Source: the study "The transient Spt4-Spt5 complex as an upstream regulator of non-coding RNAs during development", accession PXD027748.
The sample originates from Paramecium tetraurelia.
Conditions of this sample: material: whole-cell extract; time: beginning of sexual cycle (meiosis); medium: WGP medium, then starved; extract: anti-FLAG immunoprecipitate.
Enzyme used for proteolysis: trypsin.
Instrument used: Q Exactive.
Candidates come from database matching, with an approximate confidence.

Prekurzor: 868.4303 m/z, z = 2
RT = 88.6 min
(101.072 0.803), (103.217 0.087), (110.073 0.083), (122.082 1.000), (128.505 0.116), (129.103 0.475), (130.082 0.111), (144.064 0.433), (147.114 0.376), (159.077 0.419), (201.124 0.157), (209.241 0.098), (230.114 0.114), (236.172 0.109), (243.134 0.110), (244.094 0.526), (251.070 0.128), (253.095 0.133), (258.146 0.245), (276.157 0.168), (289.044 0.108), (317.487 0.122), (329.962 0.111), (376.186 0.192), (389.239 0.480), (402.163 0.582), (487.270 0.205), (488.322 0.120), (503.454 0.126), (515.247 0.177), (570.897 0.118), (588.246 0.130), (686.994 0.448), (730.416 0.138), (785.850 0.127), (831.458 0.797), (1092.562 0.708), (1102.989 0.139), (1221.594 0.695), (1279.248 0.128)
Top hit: SAQDLENFTNQVIEK (0.99)
PTMs: none
Precursor neutral mass: 1734.846 Da
Fragment ions: 101.072 Imm-Q | 831.458 y7 | 1092.562 y9 | 1221.594 y10 | 402.163 b4 | 244.094 int(QD) | 389.239 y3 | 129.103 y1-18 | 159.077 b2 | 147.114 y1 | 258.146 y2-18 | 515.247 b5 | 276.157 y2 | 730.416 y6 | 243.134 int(LE)